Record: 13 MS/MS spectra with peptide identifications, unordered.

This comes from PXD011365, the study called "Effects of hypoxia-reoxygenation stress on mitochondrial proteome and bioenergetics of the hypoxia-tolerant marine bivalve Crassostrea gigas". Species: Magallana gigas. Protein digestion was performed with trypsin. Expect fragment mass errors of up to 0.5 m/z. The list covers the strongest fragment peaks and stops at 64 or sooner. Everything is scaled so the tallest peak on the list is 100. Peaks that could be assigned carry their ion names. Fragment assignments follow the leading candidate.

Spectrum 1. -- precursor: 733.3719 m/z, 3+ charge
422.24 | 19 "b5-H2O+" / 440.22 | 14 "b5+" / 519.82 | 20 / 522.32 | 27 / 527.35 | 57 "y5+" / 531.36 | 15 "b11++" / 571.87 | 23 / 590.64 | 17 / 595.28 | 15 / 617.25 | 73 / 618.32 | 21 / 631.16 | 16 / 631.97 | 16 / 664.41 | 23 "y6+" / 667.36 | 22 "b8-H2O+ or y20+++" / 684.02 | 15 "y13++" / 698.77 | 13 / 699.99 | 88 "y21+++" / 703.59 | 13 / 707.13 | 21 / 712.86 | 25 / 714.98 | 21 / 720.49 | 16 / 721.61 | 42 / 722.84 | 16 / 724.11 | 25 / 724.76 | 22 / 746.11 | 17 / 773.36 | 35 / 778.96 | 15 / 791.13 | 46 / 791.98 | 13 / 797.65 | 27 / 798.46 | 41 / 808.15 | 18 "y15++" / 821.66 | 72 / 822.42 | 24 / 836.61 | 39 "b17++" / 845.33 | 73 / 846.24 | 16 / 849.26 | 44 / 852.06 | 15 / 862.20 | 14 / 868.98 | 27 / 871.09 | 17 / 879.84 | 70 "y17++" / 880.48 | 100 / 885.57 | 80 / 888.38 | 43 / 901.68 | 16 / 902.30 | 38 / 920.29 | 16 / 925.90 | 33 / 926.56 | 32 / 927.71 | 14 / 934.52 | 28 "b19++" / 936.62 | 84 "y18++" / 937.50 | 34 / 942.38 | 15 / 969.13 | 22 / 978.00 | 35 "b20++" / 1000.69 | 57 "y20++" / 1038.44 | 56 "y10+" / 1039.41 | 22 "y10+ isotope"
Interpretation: TPGALGSTFQTVTDSAHPVSPK
Probability: 99%
Bond coverage: 12 of 21

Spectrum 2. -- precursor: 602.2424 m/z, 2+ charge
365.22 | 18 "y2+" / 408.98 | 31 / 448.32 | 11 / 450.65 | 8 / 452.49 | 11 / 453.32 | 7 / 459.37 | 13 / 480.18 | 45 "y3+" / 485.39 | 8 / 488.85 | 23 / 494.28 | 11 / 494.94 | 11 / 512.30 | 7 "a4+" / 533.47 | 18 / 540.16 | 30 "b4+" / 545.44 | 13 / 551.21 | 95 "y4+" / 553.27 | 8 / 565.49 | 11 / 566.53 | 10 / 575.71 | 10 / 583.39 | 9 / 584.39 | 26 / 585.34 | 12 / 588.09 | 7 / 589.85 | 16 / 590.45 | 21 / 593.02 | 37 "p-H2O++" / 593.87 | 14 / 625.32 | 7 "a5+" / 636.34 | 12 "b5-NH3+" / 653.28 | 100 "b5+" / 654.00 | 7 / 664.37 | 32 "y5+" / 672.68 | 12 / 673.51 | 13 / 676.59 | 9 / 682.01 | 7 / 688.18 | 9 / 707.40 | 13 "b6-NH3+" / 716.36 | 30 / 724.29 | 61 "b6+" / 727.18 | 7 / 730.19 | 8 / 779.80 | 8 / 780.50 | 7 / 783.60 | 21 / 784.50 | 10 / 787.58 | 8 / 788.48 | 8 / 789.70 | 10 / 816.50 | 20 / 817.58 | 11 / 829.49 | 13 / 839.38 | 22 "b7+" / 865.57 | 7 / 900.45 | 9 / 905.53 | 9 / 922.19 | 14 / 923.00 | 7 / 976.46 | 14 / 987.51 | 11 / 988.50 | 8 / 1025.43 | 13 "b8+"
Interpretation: DFNYIADWC[+57.0215]
Probability: 99%
Bond coverage: 5 of 8

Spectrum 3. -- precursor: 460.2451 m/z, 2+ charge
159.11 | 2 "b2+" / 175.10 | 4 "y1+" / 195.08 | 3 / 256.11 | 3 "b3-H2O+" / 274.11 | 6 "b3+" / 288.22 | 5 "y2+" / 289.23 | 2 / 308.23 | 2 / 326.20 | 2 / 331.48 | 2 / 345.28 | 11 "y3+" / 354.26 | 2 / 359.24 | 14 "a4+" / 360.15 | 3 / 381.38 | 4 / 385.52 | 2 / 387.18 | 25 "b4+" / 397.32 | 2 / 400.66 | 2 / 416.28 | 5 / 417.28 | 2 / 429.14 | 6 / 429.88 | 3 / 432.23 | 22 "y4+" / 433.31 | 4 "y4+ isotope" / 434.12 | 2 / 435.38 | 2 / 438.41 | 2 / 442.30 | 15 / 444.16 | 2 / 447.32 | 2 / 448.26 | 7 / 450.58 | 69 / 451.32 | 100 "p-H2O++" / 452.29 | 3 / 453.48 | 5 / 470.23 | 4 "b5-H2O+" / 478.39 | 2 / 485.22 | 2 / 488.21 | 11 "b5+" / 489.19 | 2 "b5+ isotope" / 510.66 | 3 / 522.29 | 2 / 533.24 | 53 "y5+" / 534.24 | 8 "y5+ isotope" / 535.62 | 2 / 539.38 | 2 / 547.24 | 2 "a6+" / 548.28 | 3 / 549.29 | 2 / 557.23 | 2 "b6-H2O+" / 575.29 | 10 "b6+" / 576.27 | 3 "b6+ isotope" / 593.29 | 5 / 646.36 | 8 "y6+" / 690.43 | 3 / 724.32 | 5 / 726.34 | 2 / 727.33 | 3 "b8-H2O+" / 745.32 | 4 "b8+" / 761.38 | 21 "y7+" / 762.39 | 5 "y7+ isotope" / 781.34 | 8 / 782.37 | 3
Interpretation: GTDITSGLR
Probability: 99%
Bond coverage: 7 of 8

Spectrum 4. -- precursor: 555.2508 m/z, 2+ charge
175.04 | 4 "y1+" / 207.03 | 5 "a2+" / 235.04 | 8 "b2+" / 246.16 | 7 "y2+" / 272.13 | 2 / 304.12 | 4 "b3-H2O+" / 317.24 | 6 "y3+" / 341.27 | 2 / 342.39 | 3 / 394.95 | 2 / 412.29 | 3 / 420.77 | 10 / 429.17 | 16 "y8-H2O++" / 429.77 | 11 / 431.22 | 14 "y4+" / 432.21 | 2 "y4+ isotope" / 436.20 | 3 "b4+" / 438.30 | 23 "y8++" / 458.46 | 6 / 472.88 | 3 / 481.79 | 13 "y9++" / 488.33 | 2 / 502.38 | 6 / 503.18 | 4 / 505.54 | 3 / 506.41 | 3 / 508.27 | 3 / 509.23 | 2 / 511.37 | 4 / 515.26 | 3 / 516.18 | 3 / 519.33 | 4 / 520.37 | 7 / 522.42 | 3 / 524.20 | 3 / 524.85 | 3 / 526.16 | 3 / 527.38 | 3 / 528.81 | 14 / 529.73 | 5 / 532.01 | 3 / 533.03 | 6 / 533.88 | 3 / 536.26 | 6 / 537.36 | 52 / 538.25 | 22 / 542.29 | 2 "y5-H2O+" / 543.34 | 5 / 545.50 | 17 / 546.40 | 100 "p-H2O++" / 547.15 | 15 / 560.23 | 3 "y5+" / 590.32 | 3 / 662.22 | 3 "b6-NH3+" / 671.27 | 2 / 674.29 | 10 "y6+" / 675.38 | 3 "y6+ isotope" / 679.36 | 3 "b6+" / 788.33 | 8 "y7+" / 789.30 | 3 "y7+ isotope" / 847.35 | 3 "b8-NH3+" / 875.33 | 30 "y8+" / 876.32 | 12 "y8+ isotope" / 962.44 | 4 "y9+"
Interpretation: FSSNNENAAR
Probability: 99%
Bond coverage: 9 of 9

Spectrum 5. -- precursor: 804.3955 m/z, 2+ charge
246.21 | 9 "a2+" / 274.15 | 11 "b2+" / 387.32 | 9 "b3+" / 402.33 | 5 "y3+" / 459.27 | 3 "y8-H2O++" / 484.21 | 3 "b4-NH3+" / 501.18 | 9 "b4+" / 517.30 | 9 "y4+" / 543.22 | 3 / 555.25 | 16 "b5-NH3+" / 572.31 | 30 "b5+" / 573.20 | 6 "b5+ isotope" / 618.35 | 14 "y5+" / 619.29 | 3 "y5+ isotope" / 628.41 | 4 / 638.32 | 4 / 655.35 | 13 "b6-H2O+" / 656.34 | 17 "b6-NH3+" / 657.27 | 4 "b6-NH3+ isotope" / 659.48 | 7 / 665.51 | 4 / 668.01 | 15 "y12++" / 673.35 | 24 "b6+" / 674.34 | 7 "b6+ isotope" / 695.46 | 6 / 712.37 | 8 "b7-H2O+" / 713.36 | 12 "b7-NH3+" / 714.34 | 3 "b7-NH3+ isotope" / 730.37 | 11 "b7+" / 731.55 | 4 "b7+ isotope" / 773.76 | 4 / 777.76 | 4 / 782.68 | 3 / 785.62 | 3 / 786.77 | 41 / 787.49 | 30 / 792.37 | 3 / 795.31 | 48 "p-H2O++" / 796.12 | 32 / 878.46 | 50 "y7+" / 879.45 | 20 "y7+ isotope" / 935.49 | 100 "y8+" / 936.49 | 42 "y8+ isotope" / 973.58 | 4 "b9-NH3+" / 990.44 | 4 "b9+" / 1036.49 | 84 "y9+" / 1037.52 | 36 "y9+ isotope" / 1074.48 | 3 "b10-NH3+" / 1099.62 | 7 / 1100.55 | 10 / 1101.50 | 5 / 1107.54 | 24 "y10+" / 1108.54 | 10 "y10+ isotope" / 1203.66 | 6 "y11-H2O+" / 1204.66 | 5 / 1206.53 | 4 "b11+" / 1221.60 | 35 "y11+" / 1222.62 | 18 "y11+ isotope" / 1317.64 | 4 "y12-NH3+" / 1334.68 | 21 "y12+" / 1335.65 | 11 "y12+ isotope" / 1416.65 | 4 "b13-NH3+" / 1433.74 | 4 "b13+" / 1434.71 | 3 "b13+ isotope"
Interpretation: C[+57.0215]IINATGPYTDNIR
Probability: 99%
Bond coverage: 10 of 13

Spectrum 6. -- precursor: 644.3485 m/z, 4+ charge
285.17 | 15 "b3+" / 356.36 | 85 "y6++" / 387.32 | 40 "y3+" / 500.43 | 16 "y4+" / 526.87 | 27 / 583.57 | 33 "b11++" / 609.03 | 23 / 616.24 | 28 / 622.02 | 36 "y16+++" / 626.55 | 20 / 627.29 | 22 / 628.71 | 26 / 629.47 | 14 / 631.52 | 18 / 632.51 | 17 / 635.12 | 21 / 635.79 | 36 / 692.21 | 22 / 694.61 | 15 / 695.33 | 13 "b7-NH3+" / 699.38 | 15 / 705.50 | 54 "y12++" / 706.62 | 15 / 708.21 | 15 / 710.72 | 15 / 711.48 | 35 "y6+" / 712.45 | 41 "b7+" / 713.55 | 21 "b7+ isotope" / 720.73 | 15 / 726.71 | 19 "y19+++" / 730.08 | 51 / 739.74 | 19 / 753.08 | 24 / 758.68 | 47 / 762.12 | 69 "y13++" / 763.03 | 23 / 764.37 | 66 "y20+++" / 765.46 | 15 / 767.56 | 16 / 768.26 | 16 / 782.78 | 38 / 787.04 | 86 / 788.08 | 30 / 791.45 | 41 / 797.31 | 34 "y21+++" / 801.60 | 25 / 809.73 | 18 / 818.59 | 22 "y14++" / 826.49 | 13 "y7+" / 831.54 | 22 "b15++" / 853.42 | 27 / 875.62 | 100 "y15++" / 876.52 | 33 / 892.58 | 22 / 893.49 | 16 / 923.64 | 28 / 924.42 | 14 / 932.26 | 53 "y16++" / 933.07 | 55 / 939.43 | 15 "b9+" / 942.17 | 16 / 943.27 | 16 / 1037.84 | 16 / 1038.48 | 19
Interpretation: NAVLNEAINLIIHMDSDPNLLVR
Probability: 99%
Bond coverage: 13 of 22

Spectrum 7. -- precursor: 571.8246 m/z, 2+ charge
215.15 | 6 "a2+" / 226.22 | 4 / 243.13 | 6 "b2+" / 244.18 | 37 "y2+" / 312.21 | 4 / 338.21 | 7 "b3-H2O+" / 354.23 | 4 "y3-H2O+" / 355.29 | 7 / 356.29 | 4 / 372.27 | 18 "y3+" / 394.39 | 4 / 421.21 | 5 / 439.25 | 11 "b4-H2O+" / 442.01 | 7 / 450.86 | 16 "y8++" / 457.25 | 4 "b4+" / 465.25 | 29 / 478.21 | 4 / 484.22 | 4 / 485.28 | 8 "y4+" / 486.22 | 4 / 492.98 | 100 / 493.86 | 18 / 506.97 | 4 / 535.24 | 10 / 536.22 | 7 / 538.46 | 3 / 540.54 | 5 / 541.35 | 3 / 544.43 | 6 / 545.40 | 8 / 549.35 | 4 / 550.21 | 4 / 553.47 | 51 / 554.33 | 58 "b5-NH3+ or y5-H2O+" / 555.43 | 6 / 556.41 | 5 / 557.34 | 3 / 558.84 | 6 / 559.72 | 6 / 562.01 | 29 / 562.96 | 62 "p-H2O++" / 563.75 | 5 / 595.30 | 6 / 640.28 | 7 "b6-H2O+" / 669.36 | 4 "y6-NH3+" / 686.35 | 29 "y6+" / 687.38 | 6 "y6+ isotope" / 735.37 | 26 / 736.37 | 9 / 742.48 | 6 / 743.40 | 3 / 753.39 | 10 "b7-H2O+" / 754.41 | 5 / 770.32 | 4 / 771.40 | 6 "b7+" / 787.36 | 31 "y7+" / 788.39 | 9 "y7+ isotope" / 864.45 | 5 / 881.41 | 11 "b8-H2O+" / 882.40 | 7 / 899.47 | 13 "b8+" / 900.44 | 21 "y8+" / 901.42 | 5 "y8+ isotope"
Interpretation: ELLTNSIQPK
Probability: 99%
Bond coverage: 6 of 9

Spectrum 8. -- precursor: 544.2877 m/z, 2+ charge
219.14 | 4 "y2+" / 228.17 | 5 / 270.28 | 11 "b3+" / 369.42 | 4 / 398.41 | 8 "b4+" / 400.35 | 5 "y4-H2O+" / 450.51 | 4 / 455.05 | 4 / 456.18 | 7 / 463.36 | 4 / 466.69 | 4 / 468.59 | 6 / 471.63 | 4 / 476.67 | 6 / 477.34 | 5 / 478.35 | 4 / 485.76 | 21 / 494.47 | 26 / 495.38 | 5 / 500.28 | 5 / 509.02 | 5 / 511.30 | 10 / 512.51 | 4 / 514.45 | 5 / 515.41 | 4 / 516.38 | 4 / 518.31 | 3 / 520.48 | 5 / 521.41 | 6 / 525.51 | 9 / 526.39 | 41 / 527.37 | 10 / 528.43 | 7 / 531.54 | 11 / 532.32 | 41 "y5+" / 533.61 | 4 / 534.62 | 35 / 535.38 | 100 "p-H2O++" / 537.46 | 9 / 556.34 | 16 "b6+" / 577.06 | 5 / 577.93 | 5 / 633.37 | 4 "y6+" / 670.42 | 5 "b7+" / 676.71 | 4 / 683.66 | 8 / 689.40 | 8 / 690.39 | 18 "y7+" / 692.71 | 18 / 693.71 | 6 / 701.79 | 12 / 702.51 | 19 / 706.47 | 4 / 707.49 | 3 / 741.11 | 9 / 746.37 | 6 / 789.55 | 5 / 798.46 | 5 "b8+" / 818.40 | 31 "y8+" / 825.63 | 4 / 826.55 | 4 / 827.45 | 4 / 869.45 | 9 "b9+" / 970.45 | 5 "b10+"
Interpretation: GIVQGTNQATV
Probability: 90%
Bond coverage: 8 of 10

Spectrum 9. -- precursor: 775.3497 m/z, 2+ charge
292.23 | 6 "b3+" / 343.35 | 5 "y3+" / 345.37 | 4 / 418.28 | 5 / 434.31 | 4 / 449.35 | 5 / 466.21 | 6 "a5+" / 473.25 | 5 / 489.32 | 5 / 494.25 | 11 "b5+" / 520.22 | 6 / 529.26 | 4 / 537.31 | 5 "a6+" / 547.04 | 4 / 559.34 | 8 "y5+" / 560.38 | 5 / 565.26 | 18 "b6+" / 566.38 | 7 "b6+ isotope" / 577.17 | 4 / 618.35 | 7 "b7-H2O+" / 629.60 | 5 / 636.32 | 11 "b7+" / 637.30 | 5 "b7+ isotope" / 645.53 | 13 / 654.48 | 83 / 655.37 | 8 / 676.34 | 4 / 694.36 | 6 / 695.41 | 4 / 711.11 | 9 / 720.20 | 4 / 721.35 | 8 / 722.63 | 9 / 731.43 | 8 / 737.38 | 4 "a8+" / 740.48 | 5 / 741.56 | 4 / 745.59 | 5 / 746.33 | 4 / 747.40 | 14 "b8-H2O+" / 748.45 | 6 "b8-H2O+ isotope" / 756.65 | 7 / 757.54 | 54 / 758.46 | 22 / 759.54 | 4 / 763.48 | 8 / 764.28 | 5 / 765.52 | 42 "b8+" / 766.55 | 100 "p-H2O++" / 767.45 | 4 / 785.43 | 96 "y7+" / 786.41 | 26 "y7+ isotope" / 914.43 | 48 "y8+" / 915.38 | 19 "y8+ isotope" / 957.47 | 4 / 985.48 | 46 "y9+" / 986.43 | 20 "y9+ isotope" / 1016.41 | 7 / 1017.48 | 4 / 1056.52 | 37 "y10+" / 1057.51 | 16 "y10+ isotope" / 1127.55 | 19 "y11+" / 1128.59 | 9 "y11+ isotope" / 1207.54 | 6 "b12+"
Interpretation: YGAMAAAEPESEAPR
Probability: 99%
Bond coverage: 8 of 14

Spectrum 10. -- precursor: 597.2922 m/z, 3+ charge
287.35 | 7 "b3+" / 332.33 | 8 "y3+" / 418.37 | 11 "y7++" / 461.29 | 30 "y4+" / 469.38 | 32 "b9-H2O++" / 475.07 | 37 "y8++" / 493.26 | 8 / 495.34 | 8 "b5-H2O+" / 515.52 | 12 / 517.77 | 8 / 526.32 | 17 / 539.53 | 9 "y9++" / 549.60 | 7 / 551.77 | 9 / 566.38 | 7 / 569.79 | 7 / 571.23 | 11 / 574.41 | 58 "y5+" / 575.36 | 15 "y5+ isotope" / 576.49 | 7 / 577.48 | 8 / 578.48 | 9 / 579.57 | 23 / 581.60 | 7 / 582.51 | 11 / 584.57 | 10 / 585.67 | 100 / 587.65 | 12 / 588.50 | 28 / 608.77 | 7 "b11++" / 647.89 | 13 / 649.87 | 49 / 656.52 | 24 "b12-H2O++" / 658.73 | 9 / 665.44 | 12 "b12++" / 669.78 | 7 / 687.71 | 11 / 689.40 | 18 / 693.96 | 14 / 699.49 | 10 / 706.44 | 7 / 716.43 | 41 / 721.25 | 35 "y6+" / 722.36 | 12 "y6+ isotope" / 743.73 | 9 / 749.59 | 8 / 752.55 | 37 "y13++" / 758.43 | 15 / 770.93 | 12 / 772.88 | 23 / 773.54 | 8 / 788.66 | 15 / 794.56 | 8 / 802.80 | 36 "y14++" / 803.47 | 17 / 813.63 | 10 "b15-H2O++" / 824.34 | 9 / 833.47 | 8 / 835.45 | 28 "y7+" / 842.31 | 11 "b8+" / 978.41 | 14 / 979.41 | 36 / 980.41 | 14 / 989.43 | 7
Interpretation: GQTPEEAELNFLENAK
Probability: 99%
Bond coverage: 9 of 15

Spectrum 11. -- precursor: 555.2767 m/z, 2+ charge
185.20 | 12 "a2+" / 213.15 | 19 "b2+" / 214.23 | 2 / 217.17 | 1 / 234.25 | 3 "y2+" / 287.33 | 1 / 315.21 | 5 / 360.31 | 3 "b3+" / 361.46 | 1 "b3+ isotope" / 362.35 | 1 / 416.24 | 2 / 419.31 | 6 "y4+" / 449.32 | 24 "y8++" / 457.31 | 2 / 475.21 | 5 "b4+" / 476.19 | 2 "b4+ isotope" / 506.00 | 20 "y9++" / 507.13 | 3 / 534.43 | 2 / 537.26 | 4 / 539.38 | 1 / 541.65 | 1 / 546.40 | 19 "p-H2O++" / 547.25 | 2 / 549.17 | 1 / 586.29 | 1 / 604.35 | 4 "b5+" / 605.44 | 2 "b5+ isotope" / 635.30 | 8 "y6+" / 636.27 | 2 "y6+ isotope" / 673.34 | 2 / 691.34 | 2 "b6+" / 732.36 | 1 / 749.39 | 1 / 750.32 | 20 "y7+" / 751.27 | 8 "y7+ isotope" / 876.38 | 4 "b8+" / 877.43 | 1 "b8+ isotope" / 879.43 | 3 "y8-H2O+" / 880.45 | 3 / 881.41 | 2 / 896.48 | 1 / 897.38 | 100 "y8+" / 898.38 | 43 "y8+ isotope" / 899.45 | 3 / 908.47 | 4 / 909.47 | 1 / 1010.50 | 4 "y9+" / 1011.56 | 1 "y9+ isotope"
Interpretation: VLFDESGQSK
Probability: 99%
Bond coverage: 7 of 9

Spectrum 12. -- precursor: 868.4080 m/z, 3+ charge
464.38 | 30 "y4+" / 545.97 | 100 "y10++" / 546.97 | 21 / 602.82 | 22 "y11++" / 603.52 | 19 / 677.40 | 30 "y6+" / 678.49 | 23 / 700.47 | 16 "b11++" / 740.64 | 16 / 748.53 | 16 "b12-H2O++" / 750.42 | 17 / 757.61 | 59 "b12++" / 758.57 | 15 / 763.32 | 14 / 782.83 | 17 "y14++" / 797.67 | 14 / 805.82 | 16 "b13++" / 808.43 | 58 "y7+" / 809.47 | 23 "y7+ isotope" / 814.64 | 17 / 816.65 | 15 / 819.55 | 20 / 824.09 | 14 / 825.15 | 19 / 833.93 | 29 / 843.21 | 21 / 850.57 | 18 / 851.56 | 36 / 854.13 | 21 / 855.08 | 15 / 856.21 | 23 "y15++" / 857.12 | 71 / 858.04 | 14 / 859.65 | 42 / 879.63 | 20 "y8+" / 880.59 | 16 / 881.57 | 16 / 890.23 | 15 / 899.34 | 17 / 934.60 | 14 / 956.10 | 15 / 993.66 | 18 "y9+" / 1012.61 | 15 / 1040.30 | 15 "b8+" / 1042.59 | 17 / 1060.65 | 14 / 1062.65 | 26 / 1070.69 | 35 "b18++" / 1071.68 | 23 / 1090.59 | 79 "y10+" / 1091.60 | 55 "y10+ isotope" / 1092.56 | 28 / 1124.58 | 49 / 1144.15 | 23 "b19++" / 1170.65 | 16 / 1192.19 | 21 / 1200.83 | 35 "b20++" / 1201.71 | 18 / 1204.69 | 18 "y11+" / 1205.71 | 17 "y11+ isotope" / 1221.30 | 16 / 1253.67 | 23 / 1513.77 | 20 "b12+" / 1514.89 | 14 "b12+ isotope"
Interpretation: LKEMDFEFETENPNAMNVFIGK
Probability: 99%
Bond coverage: 11 of 21

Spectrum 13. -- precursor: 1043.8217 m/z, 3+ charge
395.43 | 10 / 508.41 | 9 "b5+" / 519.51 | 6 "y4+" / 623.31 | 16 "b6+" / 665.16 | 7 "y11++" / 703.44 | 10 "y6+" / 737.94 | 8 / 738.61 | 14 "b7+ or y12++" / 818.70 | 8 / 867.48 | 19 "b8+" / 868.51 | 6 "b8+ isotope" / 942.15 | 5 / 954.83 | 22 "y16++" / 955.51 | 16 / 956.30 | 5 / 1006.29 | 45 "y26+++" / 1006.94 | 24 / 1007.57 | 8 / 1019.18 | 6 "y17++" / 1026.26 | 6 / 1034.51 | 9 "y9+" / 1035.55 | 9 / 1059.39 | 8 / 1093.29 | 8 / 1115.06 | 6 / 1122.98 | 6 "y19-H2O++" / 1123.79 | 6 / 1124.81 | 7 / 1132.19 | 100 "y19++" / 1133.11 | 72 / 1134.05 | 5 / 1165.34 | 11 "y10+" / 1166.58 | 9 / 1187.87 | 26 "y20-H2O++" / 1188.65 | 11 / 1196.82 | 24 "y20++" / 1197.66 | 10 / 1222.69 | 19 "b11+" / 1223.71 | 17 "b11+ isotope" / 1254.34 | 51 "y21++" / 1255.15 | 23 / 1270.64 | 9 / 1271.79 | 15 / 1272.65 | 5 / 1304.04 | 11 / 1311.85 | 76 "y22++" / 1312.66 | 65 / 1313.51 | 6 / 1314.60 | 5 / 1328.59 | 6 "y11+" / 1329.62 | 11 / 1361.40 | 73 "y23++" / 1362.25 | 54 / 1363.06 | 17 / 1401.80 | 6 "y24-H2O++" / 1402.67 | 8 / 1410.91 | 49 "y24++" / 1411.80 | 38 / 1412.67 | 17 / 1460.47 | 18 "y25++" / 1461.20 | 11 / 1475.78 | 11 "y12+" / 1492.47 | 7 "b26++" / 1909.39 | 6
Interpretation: IPVVVDDEPEEPTSFFYMSEDALEKDK
Probability: 99%
Bond coverage: 17 of 26